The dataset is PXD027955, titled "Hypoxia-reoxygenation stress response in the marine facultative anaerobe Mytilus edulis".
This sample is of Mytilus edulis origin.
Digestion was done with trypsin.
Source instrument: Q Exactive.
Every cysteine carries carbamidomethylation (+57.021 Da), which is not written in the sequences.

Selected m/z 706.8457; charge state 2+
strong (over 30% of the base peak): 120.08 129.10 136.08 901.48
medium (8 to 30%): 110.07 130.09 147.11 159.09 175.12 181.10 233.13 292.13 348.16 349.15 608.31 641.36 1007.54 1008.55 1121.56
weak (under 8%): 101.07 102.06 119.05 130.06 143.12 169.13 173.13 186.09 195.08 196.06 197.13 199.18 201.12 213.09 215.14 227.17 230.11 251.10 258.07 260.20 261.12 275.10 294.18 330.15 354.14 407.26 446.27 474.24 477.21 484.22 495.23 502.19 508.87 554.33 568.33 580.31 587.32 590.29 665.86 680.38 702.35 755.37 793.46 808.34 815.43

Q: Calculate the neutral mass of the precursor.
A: Subtract 1.00728 from the m/z and multiply the result by 2: 1411.677 Da.

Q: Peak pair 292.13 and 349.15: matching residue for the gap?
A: For a gap of 57.02, the match is glycine (G), with residue mass 57.02.

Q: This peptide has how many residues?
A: The peptide has 11 residues.

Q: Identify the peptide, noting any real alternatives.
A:
1. YQGYPYSFLFK [very strong]

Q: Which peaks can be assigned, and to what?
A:
- 101.07: imm(Q)
- 120.08: imm(F)
- 129.10: y1-H2O
- 130.09: y1-NH3
- 136.08: imm(Y)
- 147.11: y1
- 186.09: internal QG
- 233.13: internal YP-CO
- 251.10: internal YS
- 261.12: internal YP
- 275.10: b2-NH3
- 292.13: b2
- 294.18: y2
- 330.15: internal PYS-H2O
- 348.16: internal PYS
- 349.15: b3
- 407.26: y3
- 554.33: y4
- 608.31: internal PYSFL
- 641.36: y5
- 755.37: internal PYSFLF
- 901.48: y7
- 1121.56: y9

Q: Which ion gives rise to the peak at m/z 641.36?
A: m/z 641.36 is due to y5, that is, the last 5 residues (SFLFK), charge 1+.